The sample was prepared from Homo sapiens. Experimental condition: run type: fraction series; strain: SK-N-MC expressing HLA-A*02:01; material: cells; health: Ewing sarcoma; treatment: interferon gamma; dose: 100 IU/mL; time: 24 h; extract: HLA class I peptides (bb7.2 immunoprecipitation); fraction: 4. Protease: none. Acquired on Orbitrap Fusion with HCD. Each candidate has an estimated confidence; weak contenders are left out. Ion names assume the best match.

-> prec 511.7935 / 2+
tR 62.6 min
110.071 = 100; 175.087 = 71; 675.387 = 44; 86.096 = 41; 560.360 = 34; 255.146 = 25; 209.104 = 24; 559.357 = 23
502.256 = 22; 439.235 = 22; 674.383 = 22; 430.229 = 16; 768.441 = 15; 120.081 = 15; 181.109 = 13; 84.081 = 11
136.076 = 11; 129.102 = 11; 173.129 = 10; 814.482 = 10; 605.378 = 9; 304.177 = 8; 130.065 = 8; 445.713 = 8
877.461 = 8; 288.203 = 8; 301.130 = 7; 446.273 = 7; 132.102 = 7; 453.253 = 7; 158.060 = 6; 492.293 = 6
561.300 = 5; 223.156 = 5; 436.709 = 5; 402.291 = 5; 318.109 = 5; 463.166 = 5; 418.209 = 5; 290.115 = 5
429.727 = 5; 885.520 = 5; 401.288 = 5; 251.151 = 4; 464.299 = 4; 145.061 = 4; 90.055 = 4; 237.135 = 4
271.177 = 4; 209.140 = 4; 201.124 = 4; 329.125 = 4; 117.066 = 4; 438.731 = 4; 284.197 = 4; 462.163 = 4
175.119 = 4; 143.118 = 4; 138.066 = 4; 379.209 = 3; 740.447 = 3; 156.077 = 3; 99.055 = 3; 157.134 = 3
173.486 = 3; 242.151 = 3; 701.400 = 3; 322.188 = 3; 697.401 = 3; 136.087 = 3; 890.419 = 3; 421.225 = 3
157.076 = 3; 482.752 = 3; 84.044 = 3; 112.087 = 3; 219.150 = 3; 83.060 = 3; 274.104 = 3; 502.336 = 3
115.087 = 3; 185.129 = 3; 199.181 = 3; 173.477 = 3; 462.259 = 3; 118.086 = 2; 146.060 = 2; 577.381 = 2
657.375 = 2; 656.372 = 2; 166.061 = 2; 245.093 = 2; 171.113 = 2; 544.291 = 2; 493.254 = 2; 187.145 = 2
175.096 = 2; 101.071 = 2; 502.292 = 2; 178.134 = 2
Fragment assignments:
  118.086 y1 +V
  255.146 y2 +H
  418.209 y3 +Y
  701.400 y6 +GLL
  814.482 y7 +L
  885.520 y8 +A
  209.104 b2 +HA
  322.188 b3 +L
  379.209 b4 +G
  492.293 b5 +L
  605.378 b6 +L
  768.441 b7 +Y
  453.253 b8++ +H
  237.135 y2-H2O
  304.177 b3-H2O
  181.109 a2
  464.299 a5
  577.381 a6
  740.447 a7
  242.151 internal ALG
  284.197 internal LGL
  86.096 imm. L/I
  110.071 imm. H
  136.076 imm. Y
Assignment: HALGLLYHV (confidence 0.99)
Modified residues: none
Formula: C49H75N13O11
Theoretical neutral mass: 1021.5709 Da
Explained intensity: 36%
Backbone bonds with an ion: 8 of 8
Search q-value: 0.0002
Observed mass: 1021.572 Da
Residues whose order the peaks leave open: none